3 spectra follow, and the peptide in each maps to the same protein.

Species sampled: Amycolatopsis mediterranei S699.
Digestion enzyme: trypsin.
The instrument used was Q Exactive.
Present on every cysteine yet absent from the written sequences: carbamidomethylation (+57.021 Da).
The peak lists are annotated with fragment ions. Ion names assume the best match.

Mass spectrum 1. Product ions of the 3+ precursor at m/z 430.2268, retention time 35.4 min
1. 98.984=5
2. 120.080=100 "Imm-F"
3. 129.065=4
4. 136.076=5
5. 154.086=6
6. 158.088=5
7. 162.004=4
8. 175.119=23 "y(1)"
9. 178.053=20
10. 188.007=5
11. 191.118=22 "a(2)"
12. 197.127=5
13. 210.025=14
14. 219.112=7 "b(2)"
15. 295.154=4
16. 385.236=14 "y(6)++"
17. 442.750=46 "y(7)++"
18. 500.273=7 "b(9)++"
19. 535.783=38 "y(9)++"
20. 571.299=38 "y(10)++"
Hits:
#1 FAADDRIPLDR (0.99)

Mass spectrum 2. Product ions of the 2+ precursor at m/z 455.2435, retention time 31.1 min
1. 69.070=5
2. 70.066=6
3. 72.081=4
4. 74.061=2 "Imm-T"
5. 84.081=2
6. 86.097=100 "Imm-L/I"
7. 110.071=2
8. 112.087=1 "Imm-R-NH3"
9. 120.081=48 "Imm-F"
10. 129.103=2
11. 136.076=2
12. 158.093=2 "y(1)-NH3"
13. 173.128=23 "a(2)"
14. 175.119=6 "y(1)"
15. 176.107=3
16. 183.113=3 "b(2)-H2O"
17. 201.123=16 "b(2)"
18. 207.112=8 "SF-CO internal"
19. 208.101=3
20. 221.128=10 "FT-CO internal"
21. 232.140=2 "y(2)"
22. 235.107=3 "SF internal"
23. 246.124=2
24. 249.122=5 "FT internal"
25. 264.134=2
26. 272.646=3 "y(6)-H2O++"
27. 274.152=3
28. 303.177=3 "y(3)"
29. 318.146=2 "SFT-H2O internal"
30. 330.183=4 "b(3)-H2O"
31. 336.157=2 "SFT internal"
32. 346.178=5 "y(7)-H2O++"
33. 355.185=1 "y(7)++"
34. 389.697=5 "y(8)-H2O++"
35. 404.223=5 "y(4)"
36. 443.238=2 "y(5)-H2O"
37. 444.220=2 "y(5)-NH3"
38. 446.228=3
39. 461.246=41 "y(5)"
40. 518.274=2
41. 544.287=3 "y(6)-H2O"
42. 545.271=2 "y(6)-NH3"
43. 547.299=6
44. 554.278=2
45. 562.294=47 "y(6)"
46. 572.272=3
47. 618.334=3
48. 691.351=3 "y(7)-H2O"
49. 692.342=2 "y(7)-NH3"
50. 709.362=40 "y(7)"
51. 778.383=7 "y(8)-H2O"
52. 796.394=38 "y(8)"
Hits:
#1 ISFTGTAGR (0.99)

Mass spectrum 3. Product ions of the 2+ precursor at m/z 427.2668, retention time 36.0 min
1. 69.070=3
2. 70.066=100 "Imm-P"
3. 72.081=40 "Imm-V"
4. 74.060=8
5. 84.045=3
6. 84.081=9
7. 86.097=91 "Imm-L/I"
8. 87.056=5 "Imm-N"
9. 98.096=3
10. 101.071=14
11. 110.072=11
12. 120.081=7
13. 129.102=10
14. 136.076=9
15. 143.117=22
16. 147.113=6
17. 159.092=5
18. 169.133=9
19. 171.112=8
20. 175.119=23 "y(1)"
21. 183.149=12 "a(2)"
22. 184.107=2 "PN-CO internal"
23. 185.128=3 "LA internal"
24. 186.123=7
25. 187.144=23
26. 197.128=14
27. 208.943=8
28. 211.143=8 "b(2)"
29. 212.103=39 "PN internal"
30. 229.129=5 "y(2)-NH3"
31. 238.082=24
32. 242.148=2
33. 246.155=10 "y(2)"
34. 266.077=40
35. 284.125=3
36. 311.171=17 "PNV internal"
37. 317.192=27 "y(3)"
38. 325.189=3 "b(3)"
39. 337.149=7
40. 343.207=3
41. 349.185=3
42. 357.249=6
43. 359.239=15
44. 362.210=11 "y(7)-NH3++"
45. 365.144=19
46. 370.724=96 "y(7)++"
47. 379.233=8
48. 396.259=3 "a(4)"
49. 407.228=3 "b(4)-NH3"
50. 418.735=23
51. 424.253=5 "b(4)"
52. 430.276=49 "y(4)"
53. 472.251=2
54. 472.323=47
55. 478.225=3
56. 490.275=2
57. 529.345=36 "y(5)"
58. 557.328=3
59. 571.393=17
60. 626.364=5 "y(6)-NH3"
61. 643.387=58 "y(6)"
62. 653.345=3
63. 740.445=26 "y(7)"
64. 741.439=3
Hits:
#1 IPNVLAAR (0.99)

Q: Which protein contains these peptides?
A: Adenylosuccinate lyase (RAM_46505, A0A9R0P7W0).

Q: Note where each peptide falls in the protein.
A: IPNVLAAR (7-14), FAADDRIPLDR (418-428), ISFTGTAGR (439-447).

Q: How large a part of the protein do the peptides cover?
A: Covered: 28 of 475 residues = 6%.